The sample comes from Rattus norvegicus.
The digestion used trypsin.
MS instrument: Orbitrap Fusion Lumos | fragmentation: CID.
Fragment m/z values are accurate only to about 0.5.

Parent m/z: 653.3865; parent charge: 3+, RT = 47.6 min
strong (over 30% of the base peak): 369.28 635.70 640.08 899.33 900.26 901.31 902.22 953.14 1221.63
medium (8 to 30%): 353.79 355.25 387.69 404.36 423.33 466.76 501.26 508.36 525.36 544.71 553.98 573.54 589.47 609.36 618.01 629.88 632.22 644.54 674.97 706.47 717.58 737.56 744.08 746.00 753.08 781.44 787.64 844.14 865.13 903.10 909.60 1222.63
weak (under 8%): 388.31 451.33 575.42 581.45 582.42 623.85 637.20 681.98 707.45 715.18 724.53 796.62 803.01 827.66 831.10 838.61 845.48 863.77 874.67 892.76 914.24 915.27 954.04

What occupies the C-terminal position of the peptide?
R (arginine).

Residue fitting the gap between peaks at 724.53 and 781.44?
gap=56.91; residue=glycine (G); residue mass=57.02

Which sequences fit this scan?
(+304.21)-K(+304.21)PSGAGAGAGAGPVPR [0.99]

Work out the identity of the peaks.
369.28 b1 2+, 451.33 y4-NH3, 508.36 y5-NH3, 525.36 y5, 553.98 b6 2+ or y14-H2O 2+, 589.47 b7 2+, 618.01 b8 2+, 644.54 b9-H2O 2+, 681.98 b10 2+, 717.58 b11 2+, 724.53 y8, 737.56 b1, 746.00 b12 2+, 781.44 y9, 844.14 b14 2+, 892.76 b15 2+, 909.60 y11, 1221.63 y15, 1222.63 y15 iso1